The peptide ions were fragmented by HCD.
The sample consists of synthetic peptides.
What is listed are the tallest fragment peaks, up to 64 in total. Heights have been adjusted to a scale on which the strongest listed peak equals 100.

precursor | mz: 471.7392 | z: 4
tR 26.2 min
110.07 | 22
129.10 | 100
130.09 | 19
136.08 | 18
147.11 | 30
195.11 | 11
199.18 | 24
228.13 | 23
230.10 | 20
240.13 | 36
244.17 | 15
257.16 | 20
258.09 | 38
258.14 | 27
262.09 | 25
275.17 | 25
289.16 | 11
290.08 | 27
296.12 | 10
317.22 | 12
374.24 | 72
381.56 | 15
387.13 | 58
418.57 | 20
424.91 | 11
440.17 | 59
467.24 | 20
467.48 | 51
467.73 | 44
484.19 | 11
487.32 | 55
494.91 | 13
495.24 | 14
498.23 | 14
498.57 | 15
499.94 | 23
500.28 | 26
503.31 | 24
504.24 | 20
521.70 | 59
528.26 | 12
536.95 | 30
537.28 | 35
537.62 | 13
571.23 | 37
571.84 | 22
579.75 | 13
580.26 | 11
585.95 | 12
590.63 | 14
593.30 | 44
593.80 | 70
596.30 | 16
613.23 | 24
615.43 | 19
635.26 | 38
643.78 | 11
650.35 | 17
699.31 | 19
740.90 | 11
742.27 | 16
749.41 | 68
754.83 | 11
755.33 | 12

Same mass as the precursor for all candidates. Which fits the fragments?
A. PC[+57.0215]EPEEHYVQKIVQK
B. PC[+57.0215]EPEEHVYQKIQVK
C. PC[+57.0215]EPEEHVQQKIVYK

Answer: A

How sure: 99%
Fragment matches: 129.10 is y1-H2O, 374.24 is y3, 749.41 is y12 2+, 521.70 is b8 2+, 440.17 is b7 2+, 387.13 is b3, 487.32 is y4, 467.48 is precursor-NH3 4+, 467.73 is precursor-NH3 4+ isotope, 258.09 is b2, 635.26 is b10 2+, 571.23 is b9 2+, 147.11 is y1, 290.08 is C[+57.0215]E internal, 258.14 is y2-NH3, 500.28 is y12 3+ isotope, 262.09 is C[+57.0215]E-CO internal, 275.17 is y2, 613.23 is b5, 503.31 is y8 2+, 499.94 is y12 3+, 228.13 is VQ internal, 571.84 is y9 2+, 110.07 is imm. H, 467.24 is precursor-H2O 4+, 230.10 is a2, 504.24 is b12 3+, 257.16 is y2-H2O, 615.43 is y5, 699.31 is b11 2+, 130.09 is y1-NH3, 136.08 is imm. Y, 742.27 is b6, 596.30 is y14 3+, 244.17 is y4 2+, 381.56 is y9 3+, 740.90 is y12-NH3 2+, 484.19 is b4